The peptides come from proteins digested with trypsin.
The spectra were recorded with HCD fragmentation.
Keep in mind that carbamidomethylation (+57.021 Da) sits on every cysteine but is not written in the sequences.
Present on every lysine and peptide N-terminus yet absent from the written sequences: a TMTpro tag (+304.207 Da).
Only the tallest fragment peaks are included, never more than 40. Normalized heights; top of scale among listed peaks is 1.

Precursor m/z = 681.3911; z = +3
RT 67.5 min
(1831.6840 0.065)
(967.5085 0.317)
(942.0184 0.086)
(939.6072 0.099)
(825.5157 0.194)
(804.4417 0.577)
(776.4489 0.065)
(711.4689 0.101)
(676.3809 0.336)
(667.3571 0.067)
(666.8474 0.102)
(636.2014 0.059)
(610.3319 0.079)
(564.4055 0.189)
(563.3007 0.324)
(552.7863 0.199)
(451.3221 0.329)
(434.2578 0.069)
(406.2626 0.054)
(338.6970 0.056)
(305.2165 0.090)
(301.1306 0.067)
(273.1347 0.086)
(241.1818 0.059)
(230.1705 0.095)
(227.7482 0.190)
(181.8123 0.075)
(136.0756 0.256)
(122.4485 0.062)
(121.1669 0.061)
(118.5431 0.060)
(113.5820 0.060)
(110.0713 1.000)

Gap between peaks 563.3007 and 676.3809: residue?
The observed gap, 113.0802, agrees with the residue mass of leucine or isoleucine (L/I), 113.0841.

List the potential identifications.
EEIQYHLNFLK
Confidence: 99%

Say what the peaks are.
110.07 -> immonium H | 136.08 -> immonium Y | 273.13 -> int(YH-CO) | 301.13 -> int(YH) | 305.22 -> cleaved tag | 406.26 -> a1 | 434.26 -> b1 | 451.32 -> y1 | 552.79 -> b6^2+ | 563.30 -> b2 | 564.41 -> y2 | 676.38 -> b3 | 711.47 -> y3 | 776.45 -> a4 | 804.44 -> b4 | 825.52 -> y4 | 967.51 -> b5

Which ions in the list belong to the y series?
y1, y2, y3 and y4.

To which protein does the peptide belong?
Centromere protein Q (CENPQ, Q7L2Z9), residues 104 to 114.